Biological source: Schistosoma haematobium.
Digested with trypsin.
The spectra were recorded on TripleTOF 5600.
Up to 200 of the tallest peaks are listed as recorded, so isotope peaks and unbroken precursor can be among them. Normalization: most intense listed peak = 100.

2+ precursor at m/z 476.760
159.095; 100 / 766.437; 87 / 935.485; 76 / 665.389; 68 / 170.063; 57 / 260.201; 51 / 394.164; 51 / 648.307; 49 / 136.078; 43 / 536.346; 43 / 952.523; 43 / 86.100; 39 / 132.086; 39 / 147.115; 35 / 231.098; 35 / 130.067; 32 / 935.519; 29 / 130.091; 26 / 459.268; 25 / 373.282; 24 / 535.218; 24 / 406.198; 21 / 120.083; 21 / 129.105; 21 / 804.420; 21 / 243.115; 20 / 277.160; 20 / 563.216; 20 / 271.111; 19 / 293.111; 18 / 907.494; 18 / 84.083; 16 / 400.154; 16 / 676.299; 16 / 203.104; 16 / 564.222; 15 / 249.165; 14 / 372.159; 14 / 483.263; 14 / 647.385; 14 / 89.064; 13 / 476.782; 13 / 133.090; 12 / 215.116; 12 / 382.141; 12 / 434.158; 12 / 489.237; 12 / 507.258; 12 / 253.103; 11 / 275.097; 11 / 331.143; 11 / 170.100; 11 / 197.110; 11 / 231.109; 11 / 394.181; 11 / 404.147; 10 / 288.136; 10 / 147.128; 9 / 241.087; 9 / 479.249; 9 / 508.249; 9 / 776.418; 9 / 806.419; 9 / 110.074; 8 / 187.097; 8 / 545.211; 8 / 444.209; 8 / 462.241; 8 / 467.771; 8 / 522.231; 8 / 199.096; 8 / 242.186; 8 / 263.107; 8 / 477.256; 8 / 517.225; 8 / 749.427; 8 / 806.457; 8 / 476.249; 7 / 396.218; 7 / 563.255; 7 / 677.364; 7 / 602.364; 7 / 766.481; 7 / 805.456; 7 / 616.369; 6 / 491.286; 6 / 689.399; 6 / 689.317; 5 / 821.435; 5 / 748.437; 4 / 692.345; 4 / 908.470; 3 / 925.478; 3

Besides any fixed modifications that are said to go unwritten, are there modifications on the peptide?
None to report.

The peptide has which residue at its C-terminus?
K = lysine.

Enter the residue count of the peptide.
Its length is 7 residues.

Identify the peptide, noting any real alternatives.
  WTEYLIK | firm

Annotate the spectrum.
imm(W) 159.10
y6 766.44
y5 665.39
y2 260.20
internal-TEY 394.16
imm(Y) 136.08
y4 536.35
p 952.52
y1 147.12
y3 373.28
internal-EYL 406.20
y1-H2O 129.11
y5-H2O 647.39
b2 288.14
b6 806.42
y2-H2O 242.19
y6-H2O 748.44

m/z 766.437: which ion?
The annotation at m/z 766.437 is y6, which stands for the last 6 residues (TEYLIK), charge 1+.

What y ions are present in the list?
y1, y2, y3, y4, y5 and y6.

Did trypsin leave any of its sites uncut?
No missed sites.